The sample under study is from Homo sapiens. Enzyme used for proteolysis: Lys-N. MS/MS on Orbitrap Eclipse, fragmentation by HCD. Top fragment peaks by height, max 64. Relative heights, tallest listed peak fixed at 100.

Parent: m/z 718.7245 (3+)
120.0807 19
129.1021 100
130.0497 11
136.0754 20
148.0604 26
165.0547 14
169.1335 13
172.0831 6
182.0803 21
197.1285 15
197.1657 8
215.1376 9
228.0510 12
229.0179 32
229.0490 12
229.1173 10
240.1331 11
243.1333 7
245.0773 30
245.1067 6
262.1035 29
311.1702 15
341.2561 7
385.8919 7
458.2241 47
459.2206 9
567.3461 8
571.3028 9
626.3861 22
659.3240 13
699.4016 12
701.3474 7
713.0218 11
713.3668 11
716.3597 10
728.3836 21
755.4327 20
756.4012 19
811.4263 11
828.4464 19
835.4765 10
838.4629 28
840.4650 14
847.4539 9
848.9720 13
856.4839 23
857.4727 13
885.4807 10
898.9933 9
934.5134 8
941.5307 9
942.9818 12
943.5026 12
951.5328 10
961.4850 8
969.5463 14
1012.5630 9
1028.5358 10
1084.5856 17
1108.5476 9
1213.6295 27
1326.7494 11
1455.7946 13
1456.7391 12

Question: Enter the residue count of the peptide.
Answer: Peptide length = 19 residues.

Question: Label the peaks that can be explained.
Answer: y1 148.0604; y2 262.1035; y4 458.2241; y5 571.3028; y6 699.4016; y7 828.4464; y8 941.5307; b3 341.2561; b6 626.3861; b7 755.4327; b8 856.4839; b10 1084.5856; b11 1213.6295; b13²⁺ 728.3836; b15²⁺ 848.9720; y1-H2O 130.0497; y2-NH3 245.0773; y7-NH3 811.4263; b8-H2O 838.4629; b15-NH3²⁺ 840.4650; int(PV-CO) 169.1335; int(PV) 197.1285; int(TL) 215.1376; int(ID) 229.1173; int(LE) 243.1333; int(PVN) 311.1702

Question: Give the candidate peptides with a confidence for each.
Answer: KVIDGLETLDELEKLPVNE
Reliability: 0.99

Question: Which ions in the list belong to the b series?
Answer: b3, b6, b7, b8, b10, b11, b13 and b15.